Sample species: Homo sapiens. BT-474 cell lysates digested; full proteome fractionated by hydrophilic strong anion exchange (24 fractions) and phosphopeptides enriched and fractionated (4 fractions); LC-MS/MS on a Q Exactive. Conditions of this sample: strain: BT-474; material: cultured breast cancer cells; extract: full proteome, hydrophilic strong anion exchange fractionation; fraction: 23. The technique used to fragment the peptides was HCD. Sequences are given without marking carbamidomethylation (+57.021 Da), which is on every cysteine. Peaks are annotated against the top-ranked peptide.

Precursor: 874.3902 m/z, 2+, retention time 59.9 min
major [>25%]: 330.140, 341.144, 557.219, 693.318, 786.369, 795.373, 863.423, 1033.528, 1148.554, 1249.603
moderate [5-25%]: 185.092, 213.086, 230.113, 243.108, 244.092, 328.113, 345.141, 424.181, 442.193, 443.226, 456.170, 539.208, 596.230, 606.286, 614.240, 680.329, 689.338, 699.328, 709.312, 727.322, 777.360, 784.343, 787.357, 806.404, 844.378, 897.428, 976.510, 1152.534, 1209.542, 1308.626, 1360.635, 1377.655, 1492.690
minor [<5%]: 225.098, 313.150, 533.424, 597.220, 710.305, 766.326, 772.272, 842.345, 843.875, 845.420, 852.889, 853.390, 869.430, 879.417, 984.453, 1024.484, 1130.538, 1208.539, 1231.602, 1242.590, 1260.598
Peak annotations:
795.373,y15^2
863.423,y8
693.318,y6
1033.528,y10
341.144,internal-PDQ
1249.603,y12
1148.554,y11
330.140,y3
557.219,internal-PDQTD
786.369,y15-H2O^2
213.086,internal-PD
606.286,y5
243.108,y2
443.226,y4
806.404,y7
442.193,internal-PDQT
614.240,internal-PDQTDG
976.510,y9
680.329,y13-H2O^2
1492.690,y14
230.113,internal-QT
345.141,internal-DQT
1360.635,y13-NH3
185.092,internal-PD-CO
1377.655,y13
689.338,y13^2
244.092,internal-DQ
845.420,y8-H2O
1231.602,y12-H2O
225.098,y2-H2O
1130.538,y11-H2O
772.272,b7
Potential peptides:
#1 (carb)-DPDQTDGLGLSYLSSH: very high, 99%
Elemental formula: C73H110N20O30
Matched intensity: 78%
Bonds covered: 14 of 15
Source protein: Gelsolin (GSN, P06396)